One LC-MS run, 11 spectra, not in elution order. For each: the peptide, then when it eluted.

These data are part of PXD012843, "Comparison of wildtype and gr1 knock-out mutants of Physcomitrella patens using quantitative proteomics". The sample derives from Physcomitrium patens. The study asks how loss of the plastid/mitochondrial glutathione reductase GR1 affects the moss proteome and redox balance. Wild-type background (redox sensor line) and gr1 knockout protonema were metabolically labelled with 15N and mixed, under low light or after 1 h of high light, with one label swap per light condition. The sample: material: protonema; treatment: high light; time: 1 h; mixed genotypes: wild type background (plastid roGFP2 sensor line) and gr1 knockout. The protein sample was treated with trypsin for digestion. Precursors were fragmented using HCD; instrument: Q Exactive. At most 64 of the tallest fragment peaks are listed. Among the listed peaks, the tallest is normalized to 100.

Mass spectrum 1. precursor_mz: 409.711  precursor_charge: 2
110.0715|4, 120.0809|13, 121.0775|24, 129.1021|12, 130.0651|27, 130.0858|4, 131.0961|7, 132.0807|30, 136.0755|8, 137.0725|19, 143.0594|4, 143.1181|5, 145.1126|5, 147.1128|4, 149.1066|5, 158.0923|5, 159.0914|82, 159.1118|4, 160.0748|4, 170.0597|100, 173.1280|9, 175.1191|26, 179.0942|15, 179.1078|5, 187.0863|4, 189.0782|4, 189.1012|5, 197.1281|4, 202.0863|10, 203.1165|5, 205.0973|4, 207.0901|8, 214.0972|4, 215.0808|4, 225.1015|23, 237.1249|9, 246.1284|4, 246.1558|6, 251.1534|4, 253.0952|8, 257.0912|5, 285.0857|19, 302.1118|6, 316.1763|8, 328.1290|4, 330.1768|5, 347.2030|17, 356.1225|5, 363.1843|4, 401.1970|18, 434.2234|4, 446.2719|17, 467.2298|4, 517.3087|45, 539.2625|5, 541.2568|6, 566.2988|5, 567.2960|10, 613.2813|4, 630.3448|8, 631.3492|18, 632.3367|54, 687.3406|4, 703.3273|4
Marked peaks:
175.1191: y1
246.1558: y2
347.2030: y3
446.2719: y4
517.3087: y5
632.3367: y6
302.1118: b2
158.0923: y1-NH3
330.1768: y3-NH3
401.1970: precursor-NH3^2
159.0914: immonium W
Top hit: WDAVTAR [0.99]
RT: 62.8 min

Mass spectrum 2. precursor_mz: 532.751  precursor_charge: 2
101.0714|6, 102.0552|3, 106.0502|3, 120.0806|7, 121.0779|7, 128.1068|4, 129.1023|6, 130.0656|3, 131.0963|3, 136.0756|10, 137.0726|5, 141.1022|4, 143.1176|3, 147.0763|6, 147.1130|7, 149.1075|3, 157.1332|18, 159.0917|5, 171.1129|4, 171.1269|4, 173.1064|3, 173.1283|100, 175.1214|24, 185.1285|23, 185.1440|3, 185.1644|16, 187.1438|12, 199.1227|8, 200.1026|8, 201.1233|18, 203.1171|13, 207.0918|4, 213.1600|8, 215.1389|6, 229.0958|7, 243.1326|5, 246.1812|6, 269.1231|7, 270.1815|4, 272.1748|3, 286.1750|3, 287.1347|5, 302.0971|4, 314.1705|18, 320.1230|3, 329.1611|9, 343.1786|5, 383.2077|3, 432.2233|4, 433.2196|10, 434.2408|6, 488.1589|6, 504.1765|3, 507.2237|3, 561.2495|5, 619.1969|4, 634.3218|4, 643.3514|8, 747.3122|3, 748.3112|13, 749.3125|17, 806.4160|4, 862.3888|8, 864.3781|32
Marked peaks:
147.1130: y1
246.1812: y2
434.2408: y4
634.3218: y6
864.3781: y8
201.1233: b2
129.1023: y1-H2O
173.1283: a2
302.0971: internal-DDA
102.0552: immonium E
Top hit: SIDDAEGMVK [0.98]
RT: 82.1 min

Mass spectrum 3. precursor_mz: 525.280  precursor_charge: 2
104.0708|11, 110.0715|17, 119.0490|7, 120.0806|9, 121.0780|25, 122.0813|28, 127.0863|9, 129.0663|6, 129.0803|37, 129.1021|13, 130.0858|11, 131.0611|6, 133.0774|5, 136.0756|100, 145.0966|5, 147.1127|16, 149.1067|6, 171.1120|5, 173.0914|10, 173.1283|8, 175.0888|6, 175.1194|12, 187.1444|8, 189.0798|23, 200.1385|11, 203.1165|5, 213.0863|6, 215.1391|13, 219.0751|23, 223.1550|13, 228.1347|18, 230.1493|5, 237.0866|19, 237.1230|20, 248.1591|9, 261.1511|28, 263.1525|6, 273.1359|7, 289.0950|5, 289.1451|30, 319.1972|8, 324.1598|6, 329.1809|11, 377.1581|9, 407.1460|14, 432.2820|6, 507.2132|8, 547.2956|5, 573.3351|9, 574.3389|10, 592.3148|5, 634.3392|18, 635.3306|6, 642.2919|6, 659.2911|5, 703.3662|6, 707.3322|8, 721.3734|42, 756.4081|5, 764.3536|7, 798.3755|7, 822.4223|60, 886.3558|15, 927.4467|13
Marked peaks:
147.1127: y1
248.1591: y2
319.1972: y3
432.2820: y4
634.3392: y6
721.3734: y7
822.4223: y8
228.1347: b3
329.1809: b4
129.1021: y1-H2O
130.0858: y1-NH3
230.1493: y2-H2O
703.3662: y7-H2O
200.1385: a3
Top hit: GGITSSDLATK [0.99]
RT: 62.1 min

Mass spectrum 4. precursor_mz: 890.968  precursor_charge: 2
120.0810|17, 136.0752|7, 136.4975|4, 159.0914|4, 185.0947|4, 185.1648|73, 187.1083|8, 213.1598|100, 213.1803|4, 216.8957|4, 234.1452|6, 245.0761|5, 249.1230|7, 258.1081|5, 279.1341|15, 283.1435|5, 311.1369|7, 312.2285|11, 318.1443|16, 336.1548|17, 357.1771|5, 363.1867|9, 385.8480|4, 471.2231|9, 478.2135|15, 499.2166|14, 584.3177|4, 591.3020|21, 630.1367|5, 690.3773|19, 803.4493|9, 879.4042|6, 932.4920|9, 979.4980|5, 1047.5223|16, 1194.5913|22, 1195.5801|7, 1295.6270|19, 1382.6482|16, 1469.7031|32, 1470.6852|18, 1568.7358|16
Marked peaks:
234.1452: y2
363.1867: y3
478.2135: y4
591.3020: y5
690.3773: y6
803.4493: y7
932.4920: y8
1047.5223: y9
1194.5913: y10
1295.6270: y11
1469.7031: y13
213.1598: b2
312.2285: b3
185.1648: a2
187.1083: internal-VS
245.0761: internal-DE
249.1230: internal-TF
318.1443: internal-STF-H2O
336.1548: internal-STF
120.0810: immonium F
Top hit: IVVSSTFDEIVLDESK [0.99]
RT: 160.0 min

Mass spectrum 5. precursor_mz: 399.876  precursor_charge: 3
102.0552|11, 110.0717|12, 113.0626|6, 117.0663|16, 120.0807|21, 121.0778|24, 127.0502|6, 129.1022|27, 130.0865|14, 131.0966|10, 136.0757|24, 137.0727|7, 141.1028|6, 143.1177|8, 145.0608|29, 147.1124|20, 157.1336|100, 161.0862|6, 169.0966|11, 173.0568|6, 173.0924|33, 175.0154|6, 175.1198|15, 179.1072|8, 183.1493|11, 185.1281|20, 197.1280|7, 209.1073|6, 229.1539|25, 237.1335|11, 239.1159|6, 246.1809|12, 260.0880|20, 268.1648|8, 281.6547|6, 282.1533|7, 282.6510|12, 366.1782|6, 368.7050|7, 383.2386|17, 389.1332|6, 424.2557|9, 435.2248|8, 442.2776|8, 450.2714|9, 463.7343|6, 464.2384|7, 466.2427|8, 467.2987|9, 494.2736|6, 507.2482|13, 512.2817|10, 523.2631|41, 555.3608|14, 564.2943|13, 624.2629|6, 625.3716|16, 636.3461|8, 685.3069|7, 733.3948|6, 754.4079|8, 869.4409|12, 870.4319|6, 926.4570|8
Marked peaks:
147.1124: y1
246.1809: y2
383.2386: y3
512.2817: y4
625.3716: y5
754.4079: y6
869.4409: y7
435.2248: y7^2
926.4570: y8
463.7343: y8^2
507.2482: y9^2
185.1281: b2
129.1022: y1-H2O
130.0865: y1-NH3
229.1539: y2-NH3
494.2736: y4-H2O
368.7050: y6-H2O^2
157.1336: a2
260.0880: internal-SGD
366.1782: internal-EHV
102.0552: immonium E
110.0717: immonium H
464.2384: y8^2+i
Top hit: AISGDELEHVK [0.99]
Likely interfering peptide: AKPAVPLGGAYR [z=3] - y1 175.1198, y4 466.2427, b5 467.2987, y5 523.2631, y6 636.3461, y7 733.3948
RT: 67.0 min

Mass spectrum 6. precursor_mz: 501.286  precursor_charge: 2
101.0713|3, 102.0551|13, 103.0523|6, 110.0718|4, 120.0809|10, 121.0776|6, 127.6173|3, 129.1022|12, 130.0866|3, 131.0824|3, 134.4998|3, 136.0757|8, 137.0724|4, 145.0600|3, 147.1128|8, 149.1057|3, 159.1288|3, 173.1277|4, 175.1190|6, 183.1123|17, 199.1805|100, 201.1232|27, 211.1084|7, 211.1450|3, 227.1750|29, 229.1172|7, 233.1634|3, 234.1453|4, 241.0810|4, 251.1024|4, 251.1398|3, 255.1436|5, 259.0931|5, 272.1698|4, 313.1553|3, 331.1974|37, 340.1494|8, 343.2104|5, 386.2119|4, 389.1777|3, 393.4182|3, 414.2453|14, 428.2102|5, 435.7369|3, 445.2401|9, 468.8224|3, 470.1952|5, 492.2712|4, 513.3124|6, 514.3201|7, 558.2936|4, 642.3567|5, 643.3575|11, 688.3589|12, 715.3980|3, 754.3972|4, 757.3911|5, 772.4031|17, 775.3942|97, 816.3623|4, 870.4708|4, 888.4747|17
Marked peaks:
147.1128: y1
234.1453: y2
331.1974: y3
445.2401: y4
688.3589: y7
775.3942: y8
888.4747: y9
227.1750: b2
129.1022: y1-H2O
130.0866: y1-NH3
428.2102: y4-NH3
870.4708: y9-H2O
435.7369: y9-H2O^2
199.1805: a2
145.0600: internal-SG
173.1277: internal-LS-CO
183.1123: internal-LS-H2O
201.1232: internal-LS
Top hit: ILSGSVNPSK [0.99]
Likely interfering peptide: EVEEVAAPR [z=2] - y1 175.1190, b2 229.1172, y2 272.1698, y3 343.2104, y4 414.2453, y5 513.3124, y6 642.3567
RT: 56.5 min

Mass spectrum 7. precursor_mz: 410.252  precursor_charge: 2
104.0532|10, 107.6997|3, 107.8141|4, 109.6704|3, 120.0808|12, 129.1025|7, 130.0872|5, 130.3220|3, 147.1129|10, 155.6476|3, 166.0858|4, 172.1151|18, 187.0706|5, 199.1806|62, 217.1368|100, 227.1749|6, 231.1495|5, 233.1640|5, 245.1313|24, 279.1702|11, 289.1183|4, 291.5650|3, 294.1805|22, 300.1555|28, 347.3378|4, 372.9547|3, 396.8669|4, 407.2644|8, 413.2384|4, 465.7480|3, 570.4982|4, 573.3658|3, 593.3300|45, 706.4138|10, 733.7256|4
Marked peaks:
147.1129: y1
294.1805: y2
407.2644: y3
593.3300: y5
706.4138: y6
227.1749: b2
413.2384: b4
129.1025: y1-H2O
130.0872: y1-NH3
199.1806: a2
187.0706: internal-GE
300.1555: internal-IGE
120.0808: immonium F
Top hit: LIGELFK [0.99]
RT: 128.1 min

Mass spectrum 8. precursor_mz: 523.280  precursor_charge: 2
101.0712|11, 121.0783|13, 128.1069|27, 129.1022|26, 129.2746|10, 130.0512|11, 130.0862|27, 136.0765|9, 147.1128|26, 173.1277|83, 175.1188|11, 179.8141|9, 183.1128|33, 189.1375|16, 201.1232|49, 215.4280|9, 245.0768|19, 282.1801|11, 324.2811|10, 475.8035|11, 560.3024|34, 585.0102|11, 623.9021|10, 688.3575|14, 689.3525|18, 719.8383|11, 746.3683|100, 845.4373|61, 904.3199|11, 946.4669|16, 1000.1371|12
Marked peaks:
147.1128: y1
560.3024: y5
689.3525: y6
746.3683: y7
845.4373: y8
201.1232: b2
129.1022: y1-H2O
130.0862: y1-NH3
183.1128: b2-H2O
282.1801: b3-H2O
173.1277: a2
101.0712: immonium Q
Top hit: VTVGEGQVEK [0.99]
RT: 49.5 min

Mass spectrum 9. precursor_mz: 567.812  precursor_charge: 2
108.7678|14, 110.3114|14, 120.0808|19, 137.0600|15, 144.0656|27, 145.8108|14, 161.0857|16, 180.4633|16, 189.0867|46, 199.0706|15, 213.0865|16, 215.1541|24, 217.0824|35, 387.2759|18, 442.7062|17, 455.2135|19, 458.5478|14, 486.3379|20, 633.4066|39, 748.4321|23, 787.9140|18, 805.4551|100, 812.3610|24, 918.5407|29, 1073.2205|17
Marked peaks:
387.2759: y3
486.3379: y4
633.4066: y5
748.4321: y6
805.4551: y7
918.5407: y8
217.0824: b2
199.0706: b2-H2O
189.0867: a2
120.0808: immonium F
Top hit: DTLGDFVVLR [0.99]
RT: 158.3 min

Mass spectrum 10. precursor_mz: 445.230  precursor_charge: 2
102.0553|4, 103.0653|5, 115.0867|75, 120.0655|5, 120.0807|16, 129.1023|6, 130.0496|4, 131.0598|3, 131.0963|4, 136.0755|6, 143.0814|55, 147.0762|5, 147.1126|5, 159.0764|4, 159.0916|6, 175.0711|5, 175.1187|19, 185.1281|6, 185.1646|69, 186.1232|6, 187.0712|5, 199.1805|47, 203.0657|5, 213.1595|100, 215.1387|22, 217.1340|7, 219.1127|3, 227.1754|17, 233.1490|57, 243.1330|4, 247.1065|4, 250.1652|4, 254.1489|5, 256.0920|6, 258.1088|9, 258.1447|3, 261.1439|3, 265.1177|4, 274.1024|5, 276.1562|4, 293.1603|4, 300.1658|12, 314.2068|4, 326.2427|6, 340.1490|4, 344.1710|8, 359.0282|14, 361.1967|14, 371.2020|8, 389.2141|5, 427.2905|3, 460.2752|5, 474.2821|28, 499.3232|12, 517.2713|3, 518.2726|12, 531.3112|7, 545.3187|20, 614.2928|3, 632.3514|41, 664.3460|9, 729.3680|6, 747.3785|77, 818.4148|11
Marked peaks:
175.1187: y1
361.1967: y2
474.2821: y3
545.3187: y4
632.3514: y5
747.3785: y6
818.4148: y7
143.0814: b2
258.1088: b3
344.1710: y2-NH3
729.3680: y6-H2O
115.0867: a2
256.0920: internal-ADS-H2O
274.1024: internal-ADS
159.0916: immonium W
Top hit: AADSALWR [0.99]
RT: 80.2 min

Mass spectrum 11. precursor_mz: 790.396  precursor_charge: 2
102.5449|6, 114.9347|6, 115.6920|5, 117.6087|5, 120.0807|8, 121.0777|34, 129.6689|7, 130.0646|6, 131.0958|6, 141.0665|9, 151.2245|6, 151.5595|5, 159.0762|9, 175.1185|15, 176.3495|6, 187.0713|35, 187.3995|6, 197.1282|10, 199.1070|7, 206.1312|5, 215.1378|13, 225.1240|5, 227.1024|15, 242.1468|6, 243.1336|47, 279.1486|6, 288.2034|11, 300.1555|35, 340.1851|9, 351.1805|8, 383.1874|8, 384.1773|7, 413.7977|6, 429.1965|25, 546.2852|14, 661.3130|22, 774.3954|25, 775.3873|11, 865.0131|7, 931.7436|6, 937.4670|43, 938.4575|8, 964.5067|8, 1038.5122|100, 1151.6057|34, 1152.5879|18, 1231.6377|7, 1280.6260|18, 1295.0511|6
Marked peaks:
175.1185: y1
288.2034: y2
546.2852: y4
661.3130: y5
774.3954: y6
937.4670: y7
1038.5122: y8
1151.6057: y9
1280.6260: y10
187.0713: b2
300.1555: b3
429.1965: b4
159.0762: a2
197.1282: internal-IT-H2O
215.1378: internal-IT
225.1240: internal-EL-H2O
243.1336: internal-EL
Top hit: GELEITYLDEELR [0.99]
RT: 155.7 min